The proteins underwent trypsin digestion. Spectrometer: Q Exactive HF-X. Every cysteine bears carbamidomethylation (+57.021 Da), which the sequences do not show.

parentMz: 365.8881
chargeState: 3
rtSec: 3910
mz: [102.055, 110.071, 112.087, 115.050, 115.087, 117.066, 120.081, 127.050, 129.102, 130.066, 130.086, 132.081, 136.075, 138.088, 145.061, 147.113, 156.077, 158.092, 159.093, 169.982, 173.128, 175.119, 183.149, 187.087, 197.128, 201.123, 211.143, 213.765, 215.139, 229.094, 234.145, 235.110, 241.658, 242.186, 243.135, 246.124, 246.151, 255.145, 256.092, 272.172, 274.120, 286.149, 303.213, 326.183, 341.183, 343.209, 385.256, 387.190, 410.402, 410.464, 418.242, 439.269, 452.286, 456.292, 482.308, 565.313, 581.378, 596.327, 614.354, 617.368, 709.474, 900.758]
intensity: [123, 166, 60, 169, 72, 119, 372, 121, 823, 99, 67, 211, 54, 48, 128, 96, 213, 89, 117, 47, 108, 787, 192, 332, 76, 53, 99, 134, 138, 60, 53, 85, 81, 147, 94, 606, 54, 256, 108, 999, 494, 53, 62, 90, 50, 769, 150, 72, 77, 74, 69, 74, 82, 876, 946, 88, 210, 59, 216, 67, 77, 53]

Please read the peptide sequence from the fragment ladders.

Precursor: m/z 365.8881; charge: 3+; neutral mass: 1094.642 Da.

y ions in order from the C-terminus, measured from water plus a proton (19.018):
y1 175.119: +156.101 = R
y2 272.172: +97.053 = P
y3 385.256: +113.084 = L/I
y4 482.308: +97.052 = P
y5 581.378: +99.070 = V
y6 709.474: +128.096 = K
Difference between MH+ and the last y ion: 386.18 = an unassigned stretch

b ladder, starting at 1.007 for a proton, read from the N-terminus:
b2 145.061: +144.054 = a mass that would fit G + S
b4 387.190: +242.129 = a mass that would fit E + L/I, or K + N
b6 614.354: +227.164 = a mass that would fit K + V

That gives <gap 144.054><gap 242.129>KVPLPR; these steps do not settle the rest. Read L as L or I.

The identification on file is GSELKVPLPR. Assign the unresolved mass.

Gap 144.054 -> GS (144.053)
Gap 242.129 -> EL (242.127)
Total: 1094.645 Da calculated, 1094.642 Da from the precursor.

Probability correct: 99%
Peak assignments: {"272.17": "y(2)", "482.31": "y(4)", "175.12": "y(1)", "255.15": "y(2)-NH3", "614.35": "b(6)", "581.38": "y(5)", "385.26": "y(3)", "145.06": "b(2)", "102.06": "E immonium", "127.05": "b(2)-H2O", "117.07": "a(2)", "256.09": "b(3)-H2O", "158.09": "y(1)-NH3", "241.66": "y(4)++", "709.47": "y(6)", "387.19": "b(4)", "112.09": "R-NH3 immonium"}